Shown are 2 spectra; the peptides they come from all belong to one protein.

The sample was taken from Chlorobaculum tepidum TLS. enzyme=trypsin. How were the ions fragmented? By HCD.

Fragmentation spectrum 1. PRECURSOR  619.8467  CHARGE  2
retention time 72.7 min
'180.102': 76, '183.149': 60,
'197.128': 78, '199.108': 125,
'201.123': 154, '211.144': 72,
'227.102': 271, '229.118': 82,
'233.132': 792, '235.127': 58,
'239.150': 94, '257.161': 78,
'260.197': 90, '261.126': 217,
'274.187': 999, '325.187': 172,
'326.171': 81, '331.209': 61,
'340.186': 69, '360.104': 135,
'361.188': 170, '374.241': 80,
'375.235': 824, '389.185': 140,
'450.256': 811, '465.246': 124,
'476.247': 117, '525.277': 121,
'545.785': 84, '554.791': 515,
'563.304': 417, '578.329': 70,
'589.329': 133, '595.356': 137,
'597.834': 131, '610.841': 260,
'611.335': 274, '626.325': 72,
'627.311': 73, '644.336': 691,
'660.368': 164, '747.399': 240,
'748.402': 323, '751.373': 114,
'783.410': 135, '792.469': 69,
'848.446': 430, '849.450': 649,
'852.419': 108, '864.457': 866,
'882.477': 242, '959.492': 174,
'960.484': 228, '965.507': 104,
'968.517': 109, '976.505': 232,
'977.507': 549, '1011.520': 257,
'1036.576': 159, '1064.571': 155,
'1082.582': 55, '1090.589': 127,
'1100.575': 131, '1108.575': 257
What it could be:
* IPEVRPGDTVR 0.99
Explained peaks: y2 at 274.187 | b8 at 864.457 | y3 at 375.235 | y8^2+ at 450.256 | y6 at 644.336 | y10-NH3^2+ at 554.791 | y10^2+ at 563.304 | precursor-NH3^2+ at 611.335 | PE internal at 227.102 | precursor-H2O^2+ at 610.841 | y9-NH3 at 1011.520 | y10-NH3 at 1108.575 | y8-NH3 at 882.477 | a10 at 1036.576 | b10 at 1064.571 | TV internal at 201.123 | b5 at 595.356 | y7-NH3 at 783.410 | PE-CO internal at 199.108 | b9 at 965.507 | EV internal at 229.118 | PEV internal at 326.171 | y2-NH3 at 257.161 | y6-NH3 at 627.311 | b2 at 211.144 | y6-H2O at 626.325 | b5-NH3 at 578.329 | b3 at 340.186 | a2 at 183.149

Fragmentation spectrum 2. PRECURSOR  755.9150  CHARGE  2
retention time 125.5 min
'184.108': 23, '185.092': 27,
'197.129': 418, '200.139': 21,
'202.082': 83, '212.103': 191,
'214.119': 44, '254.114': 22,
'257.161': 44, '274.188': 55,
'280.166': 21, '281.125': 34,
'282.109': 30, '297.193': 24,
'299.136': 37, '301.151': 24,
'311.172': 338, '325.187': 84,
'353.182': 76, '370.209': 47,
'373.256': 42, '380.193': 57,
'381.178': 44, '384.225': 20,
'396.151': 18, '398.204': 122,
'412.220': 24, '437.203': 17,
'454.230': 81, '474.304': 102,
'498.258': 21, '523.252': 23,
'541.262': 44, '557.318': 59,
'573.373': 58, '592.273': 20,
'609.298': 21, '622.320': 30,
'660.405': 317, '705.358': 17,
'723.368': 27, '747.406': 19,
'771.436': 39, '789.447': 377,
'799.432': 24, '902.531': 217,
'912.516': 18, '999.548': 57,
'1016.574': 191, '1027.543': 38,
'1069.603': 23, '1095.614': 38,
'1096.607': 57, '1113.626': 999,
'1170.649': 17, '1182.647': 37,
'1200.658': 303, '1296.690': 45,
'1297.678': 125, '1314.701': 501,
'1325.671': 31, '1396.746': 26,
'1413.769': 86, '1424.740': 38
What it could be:
* PVNSPNIESVTVVR 0.99
Explained peaks: y10 at 1113.626 | y12 at 1314.701 | b2 at 197.129 | y7 at 789.447 | b3 at 311.172 | y6 at 660.405 | y11 at 1200.658 | y8 at 902.531 | y9 at 1016.574 | PN internal at 212.103 | y12-NH3 at 1297.678 | b4 at 398.204 | y4 at 474.304 | y13 at 1413.769 | PNI internal at 325.187 | NS internal at 202.082 | PNIE internal at 454.230 | y10^2+ at 557.318 | y5 at 573.373 | b4-H2O at 380.193 | y10-NH3 at 1096.607 | y9-NH3 at 999.548 | y2 at 274.188 | a4 at 370.209 | y12-H2O at 1296.690 | y2-NH3 at 257.161 | PNIES internal at 541.262 | VN internal at 214.119 | b4-NH3 at 381.178 | y3 at 373.256 | y7-H2O at 771.436 | y10-H2O at 1095.614 | NSP internal at 299.136 | y11-H2O at 1182.647 | NSP-H2O internal at 281.125 | SP internal at 185.092 | y13-NH3 at 1396.746 | SPNI internal at 412.220 | VNS internal at 301.151 | PN-CO internal at 184.108 | b6 at 609.298 | b6-NH3 at 592.273 | precursor-NH3^2+ at 747.406 | b7-NH3 at 705.358

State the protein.
Large ribosomal subunit protein bL19 (rplS, Q8KD91).

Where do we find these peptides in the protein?
IPEVRPGDTVR (17-27), PVNSPNIESVTVVR (75-88).

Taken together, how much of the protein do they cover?
Coverage: 25 of 121 residues, 21%.